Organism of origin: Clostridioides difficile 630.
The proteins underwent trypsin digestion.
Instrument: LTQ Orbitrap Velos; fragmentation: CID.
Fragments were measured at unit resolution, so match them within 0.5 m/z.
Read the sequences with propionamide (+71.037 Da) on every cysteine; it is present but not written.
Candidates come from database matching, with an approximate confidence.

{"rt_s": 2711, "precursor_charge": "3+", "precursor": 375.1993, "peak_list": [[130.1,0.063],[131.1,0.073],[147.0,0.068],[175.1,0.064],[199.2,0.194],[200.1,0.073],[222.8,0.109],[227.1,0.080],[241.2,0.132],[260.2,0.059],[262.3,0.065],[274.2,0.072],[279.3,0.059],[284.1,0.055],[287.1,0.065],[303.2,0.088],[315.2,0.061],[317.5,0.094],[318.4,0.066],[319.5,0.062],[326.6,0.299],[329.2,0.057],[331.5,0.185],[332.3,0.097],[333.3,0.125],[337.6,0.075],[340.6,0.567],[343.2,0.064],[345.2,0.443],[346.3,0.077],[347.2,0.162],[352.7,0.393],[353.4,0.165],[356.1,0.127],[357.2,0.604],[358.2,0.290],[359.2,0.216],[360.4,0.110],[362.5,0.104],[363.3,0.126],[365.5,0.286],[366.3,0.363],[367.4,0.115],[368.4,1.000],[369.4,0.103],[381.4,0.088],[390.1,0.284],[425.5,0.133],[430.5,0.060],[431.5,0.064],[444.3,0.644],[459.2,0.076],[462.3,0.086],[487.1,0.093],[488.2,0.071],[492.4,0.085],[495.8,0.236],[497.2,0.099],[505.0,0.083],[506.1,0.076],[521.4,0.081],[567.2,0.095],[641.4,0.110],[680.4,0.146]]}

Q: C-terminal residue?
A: R (arginine).

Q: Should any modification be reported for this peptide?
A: The answer is no.

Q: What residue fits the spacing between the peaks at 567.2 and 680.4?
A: The residue matching the gap of 113.2 is leucine or isoleucine (L/I), residue mass 113.1.

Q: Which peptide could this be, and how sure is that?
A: EHGNELVAVR (prob. 0.99)

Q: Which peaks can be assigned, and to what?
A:
y1: 175.1
y4^2+: 222.8
y2: 274.2
y5^2+: 279.3
b5^2+: 284.1
b6^2+: 340.6
y3: 345.2
b7^2+: 390.1
y4: 444.3
b5: 567.2
b6: 680.4

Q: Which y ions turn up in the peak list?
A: y1, y2, y3, y4 and y5.

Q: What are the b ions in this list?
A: b5, b6 and b7.